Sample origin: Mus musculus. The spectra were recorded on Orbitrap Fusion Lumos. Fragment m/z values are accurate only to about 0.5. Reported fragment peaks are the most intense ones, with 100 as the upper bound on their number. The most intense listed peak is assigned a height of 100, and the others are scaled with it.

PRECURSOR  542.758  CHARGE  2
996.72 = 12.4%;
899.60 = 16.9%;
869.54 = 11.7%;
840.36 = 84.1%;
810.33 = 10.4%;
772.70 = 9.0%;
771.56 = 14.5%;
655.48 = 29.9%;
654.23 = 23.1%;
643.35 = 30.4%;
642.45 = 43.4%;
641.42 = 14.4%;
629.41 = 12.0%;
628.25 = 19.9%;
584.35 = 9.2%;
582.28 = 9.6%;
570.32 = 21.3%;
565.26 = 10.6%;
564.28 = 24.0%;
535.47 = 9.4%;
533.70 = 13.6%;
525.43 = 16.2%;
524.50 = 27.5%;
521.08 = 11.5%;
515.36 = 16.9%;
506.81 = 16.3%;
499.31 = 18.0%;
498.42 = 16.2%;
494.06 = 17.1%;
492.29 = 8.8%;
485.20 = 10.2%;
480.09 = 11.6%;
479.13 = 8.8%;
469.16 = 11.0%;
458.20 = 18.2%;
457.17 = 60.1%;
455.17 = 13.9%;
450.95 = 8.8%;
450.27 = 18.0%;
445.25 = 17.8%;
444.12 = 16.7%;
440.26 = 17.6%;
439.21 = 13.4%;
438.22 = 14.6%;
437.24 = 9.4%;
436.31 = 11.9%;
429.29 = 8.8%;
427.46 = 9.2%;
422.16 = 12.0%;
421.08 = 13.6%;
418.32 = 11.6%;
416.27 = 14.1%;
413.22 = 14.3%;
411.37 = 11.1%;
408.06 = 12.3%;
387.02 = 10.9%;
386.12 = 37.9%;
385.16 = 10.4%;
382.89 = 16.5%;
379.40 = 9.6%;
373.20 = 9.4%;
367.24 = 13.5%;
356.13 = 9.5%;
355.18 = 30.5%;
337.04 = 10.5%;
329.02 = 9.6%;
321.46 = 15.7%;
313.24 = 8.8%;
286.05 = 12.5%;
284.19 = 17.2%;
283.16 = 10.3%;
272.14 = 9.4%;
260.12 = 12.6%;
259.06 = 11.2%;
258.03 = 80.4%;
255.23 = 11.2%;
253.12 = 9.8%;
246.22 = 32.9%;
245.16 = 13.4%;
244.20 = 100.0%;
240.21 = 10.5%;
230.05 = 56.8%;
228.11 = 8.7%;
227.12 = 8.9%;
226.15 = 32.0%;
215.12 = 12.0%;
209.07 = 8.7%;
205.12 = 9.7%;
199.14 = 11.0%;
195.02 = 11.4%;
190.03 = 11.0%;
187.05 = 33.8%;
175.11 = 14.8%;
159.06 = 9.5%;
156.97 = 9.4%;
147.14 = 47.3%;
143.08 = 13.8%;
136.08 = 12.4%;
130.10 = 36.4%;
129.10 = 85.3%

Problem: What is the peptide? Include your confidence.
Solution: KDVWLES(+79.97)K, confident

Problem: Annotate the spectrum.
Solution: y1-H2O 129.10, y1 147.14, imm. W 159.06, b2-H2O 226.15, b2 244.20, prec-H3PO4++ 494.06, b5 642.45, b6 771.56, b6 isotope 772.70, b7-H3PO4 840.36